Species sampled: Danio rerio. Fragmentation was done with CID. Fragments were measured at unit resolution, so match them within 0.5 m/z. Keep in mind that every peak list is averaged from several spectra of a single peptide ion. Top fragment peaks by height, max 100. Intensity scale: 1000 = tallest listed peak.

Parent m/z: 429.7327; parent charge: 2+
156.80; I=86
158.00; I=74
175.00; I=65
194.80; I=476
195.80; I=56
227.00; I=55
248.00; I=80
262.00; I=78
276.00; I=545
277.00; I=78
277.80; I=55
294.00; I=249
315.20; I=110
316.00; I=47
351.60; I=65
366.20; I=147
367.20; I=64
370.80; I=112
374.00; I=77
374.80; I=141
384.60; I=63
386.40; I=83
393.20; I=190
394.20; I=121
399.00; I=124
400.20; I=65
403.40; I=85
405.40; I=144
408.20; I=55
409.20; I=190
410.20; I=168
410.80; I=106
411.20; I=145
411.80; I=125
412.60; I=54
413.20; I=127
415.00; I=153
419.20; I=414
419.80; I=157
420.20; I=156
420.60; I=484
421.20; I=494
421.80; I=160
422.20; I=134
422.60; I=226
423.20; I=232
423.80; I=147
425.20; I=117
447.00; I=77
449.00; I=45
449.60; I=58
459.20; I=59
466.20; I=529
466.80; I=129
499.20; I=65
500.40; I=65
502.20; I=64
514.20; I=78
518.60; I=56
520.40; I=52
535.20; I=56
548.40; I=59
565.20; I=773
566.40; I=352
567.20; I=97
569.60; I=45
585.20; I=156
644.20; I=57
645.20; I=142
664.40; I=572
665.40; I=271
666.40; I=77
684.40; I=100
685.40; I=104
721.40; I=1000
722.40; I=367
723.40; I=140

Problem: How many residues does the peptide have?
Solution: The peptide has 8 residues.

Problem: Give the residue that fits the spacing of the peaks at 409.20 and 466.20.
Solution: The interval measures 57.00 and matches glycine (G), residue mass 57.02.

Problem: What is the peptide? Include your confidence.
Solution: HGVVGFSR (confidence 0.99)

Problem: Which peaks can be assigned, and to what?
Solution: 175.00 [y_1], 294.00 [b_3], 393.20 [b_4], 409.20 [y_3], 420.60 [prec-H2O²⁺], 466.20 [y_4], 565.20 [y_5], 664.40 [y_6], 665.40 [y_6+i], 684.40 [b_7], 721.40 [y_7], 722.40 [y_7+i]

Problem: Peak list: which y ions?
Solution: y1, y3, y4, y5, y6 and y7.

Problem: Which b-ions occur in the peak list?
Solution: b3, b4 and b7.

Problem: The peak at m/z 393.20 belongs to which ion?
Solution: The peak at m/z 393.20 is the ion b_4, which here means the first 4 residues (HGVV), charge 1+.